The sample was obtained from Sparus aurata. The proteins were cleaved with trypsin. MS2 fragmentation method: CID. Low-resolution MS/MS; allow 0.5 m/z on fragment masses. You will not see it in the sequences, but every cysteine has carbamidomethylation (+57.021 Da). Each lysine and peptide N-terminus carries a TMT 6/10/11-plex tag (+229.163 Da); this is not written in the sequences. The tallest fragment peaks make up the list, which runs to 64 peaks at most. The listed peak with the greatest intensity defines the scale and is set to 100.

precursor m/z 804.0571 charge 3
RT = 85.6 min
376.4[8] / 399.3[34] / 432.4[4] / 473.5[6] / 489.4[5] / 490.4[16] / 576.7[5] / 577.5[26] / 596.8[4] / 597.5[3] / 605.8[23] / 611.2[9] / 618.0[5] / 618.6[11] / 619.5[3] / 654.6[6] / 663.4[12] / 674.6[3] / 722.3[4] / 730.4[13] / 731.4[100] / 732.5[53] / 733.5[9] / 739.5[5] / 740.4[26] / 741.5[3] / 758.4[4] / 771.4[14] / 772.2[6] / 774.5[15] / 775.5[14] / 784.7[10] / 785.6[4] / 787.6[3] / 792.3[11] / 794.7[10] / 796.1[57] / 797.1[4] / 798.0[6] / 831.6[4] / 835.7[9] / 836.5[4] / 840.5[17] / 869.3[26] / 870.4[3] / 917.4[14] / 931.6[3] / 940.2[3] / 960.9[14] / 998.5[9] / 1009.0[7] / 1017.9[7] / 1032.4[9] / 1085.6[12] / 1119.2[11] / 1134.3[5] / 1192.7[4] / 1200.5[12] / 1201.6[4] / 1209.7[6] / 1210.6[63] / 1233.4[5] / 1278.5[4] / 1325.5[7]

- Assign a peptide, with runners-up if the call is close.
    TTGELAPGEDPDEEYSNK (confidence 0.99)

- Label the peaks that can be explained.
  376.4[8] y1 / 399.3[34] none / 432.4[4] b2 / 473.5[6] none / 489.4[5] b3 / 490.4[16] y2 / 576.7[5] none / 577.5[26] y3 / 596.8[4] none / 597.5[3] none / 605.8[23] y8^2 / 611.2[9] none / 618.0[5] none / 618.6[11] none / 619.5[3] none / 654.6[6] none / 663.4[12] y9^2 / 674.6[3] none / 722.3[4] y4-H2O / 730.4[13] none / 731.4[100] b5 / 732.5[53] b5 iso1 / 733.5[9] none / 739.5[5] none / 740.4[26] y4 / 741.5[3] y4 iso1 / 758.4[4] none / 771.4[14] b13^2 / 772.2[6] none / 774.5[15] a6 / 775.5[14] none / 784.7[10] none / 785.6[4] none / 787.6[3] none / 792.3[11] none / 794.7[10] none / 796.1[57] y12-H2O^2 / 797.1[4] none / 798.0[6] none / 831.6[4] none / 835.7[9] b14^2 / 836.5[4] none / 840.5[17] y13^2 / 869.3[26] y5 / 870.4[3] y5 iso1 / 917.4[14] b15^2 / 931.6[3] none / 940.2[3] none / 960.9[14] b16^2 / 998.5[9] y6 / 1009.0[7] b17-H2O^2 / 1017.9[7] b17^2 / 1032.4[9] none / 1085.6[12] b9 / 1119.2[11] none / 1134.3[5] none / 1192.7[4] none / 1200.5[12] b10 / 1201.6[4] b10 iso1 / 1209.7[6] none / 1210.6[63] y8 / 1233.4[5] none / 1278.5[4] none / 1325.5[7] y9

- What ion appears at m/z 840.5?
  At m/z 840.5: y13^2, corresponding to the last 13 residues (APGEDPDEEYSNK), charge 2+.

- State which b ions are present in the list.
  b2, b3, b5, b9, b10, b13, b14, b15, b16 and b17.

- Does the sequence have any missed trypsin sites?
  None present.